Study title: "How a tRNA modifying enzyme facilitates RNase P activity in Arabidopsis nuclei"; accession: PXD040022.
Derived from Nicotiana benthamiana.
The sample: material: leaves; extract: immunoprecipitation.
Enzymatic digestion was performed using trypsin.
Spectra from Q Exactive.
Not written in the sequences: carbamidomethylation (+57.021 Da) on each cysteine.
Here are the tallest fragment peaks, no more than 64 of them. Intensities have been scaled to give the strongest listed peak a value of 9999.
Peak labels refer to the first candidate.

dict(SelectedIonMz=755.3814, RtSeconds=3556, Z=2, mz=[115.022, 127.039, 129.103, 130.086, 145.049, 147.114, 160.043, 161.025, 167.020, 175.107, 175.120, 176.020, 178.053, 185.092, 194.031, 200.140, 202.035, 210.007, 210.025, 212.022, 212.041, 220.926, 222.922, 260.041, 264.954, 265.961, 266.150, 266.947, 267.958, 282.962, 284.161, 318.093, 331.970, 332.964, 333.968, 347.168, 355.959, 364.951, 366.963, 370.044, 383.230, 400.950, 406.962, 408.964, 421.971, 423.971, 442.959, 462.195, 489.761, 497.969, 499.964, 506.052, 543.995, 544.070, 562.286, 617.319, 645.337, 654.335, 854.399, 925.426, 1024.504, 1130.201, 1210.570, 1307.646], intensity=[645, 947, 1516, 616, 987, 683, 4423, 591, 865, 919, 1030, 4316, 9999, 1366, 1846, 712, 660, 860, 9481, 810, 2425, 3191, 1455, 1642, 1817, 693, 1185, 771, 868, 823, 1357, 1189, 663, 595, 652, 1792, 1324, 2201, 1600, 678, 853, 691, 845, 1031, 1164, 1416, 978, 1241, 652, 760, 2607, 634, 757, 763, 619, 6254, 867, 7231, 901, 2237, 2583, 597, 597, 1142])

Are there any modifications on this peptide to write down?
Yes. Reportable: deamidation on N11.

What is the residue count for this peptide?
It has 14 residues.

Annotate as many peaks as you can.
y12(2+) = 654.335, y9 = 1024.504, y8 = 925.426, y3 = 347.168, b2-18 = 185.092, int PSV = 284.161, y4 = 462.195, int PSV-18 = 266.150, y12 = 1307.646, y1 = 175.120, a2 = 175.107, y7 = 854.399, y12-18(2+) = 645.337, int PSVV = 383.230, y10(2+) = 562.286

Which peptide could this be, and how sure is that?
TTPSVVAYTKN[+0.9840]GDR
Confidence in the match: 0.99

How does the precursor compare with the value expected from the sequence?
With a calculated m/z of 755.3808, the error comes to +0.8 ppm.

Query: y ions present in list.
y1, y3, y4, y7, y8, y9, y10 and y12.

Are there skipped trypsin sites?
Uncut after K10; total 1.